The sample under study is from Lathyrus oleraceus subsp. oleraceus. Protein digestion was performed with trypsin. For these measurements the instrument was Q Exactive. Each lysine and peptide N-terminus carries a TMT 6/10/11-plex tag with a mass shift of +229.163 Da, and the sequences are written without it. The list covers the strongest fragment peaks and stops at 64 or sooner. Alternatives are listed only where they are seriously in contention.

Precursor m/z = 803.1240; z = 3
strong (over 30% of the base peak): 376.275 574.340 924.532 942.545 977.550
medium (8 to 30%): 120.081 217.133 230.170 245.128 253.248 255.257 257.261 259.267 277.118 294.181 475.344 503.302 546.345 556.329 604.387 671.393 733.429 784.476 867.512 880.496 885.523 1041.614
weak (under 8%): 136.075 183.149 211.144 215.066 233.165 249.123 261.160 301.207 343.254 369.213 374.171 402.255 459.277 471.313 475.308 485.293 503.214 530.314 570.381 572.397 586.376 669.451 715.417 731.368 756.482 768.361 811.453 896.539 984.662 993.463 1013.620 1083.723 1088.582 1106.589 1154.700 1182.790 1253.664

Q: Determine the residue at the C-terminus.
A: Lysine (K)

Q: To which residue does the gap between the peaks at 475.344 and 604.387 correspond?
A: Gap of 129.043 observed, consistent with residue mass 129.043 for glutamate (E).

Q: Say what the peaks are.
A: immonium F = 120.081, int(PL-CO) = 183.149, int(PL) = 211.144, int(PF-CO) = 217.133, intact tag = 230.170, int(IF-CO) = 233.165, int(PF) = 245.128, int(FE-CO) = 249.123, int(IF) = 261.160, int(FE) = 277.118, y3-NH3++ = 294.181, b1+ = 301.207, int(PLTG) = 369.213, int(FEP) = 374.171, y1+ = 376.275, b2+ = 402.255, a3+ = 475.308, y2+ = 475.344, b3-H2O+ = 485.293, int(EPFE) = 503.214, b3+ = 503.302, a4+ = 546.345, b4-H2O+ = 556.329, b4+ = 574.340, y3-H2O+ = 586.376, y3+ = 604.387, b5+ = 671.393, y4-H2O+ = 715.417, y4+ = 733.429, a6+ = 756.482, b6+ = 784.476, b7-H2O+ = 867.512, y5+ = 880.496, b7+ = 885.523, b8-H2O+ = 924.532, b8+ = 942.545, y6+ = 977.550, a9+ = 1013.620, b9+ = 1041.614, y7-H2O+ = 1088.582, y7+ = 1106.589, b10+ = 1154.700, y8+ = 1253.664

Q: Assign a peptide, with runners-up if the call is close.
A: ATTAPLTGVIFEPFEEVK, confident, 99%

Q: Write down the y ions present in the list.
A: y1, y2, y3, y4, y5, y6, y7 and y8.

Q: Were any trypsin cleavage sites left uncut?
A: None were missed.

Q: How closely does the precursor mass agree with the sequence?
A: The calculated m/z comes out at 803.1223, for an error of +2.1 ppm.

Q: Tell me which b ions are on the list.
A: b1, b2, b3, b4, b5, b6, b7, b8, b9 and b10.